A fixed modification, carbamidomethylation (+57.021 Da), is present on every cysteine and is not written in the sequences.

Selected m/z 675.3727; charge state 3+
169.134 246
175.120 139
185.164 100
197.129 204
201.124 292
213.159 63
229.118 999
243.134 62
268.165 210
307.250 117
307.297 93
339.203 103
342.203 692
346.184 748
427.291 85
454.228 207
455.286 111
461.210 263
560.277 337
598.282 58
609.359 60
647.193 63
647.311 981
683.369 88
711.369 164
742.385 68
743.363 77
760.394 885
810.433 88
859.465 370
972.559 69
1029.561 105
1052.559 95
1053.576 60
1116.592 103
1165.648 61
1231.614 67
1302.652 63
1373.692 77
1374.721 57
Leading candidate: VELLPVAADSGLVLSVDGNR (0.99)
Elemental formula: C88H150N24O30
Mass error: +0.6 ppm
Share of listed intensity explained: 90%
Backbone bonds with an ion: 16 of 19
Residues the ladder does not order: V1-E2, P5-V6, G18-N19
Identified fragments:
- 169.134: internal PV-CO
- 175.120: y1+
- 185.164: internal LV-CO
- 197.129: internal PV
- 201.124: a2+
- 213.159: internal LV
- 229.118: b2+
- 243.134: internal EL
- 268.165: internal PVA
- 339.203: internal PVAA
- 342.203: b3+
- 346.184: y3+
- 427.291: a4+
- 454.228: internal PVAAD
- 455.286: b4+
- 461.210: y4+
- 560.277: y5+
- 647.311: y6+
- 742.385: y7-H2O+
- 743.363: y7-NH3+
- 760.394: y7+
- 859.465: y8+
- 972.559: y9+
- 1029.561: y10+
- 1052.559: b11+
- 1116.592: y11+
- 1165.648: b12+
- 1231.614: y12+
- 1302.652: y13+
- 1373.692: y14+

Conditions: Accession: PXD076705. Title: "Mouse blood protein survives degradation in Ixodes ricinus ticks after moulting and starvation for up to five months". The sample originates from Ixodes ricinus. Sample details: material: whole tick protein extract (pooled ticks). Peptides were produced with trypsin as the protease. The measurements used Q Exactive HF as the mass spectrometer and HCD for fragmentation.